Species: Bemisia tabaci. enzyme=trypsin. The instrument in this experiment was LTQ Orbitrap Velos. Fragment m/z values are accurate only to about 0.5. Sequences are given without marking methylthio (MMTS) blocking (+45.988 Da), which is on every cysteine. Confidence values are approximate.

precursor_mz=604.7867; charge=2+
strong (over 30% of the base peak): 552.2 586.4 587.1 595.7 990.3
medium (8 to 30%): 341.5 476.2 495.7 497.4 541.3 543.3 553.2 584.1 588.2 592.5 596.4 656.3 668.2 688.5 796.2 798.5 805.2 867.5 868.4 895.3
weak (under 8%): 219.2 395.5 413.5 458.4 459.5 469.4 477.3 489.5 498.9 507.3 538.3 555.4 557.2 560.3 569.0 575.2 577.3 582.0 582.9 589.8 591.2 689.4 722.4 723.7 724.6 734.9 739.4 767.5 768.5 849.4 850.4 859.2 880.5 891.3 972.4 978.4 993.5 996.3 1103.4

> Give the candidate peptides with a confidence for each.
VITVQDCGQLS, probability 99%

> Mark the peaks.
219.2 y2
541.3 b5
553.2 y5
595.7 parent-H2O 2+
656.3 b6
668.2 y6
796.2 y7
805.2 b7
895.3 y8
972.4 b9-H2O
978.4 y9-H2O
990.3 b9
1103.4 b10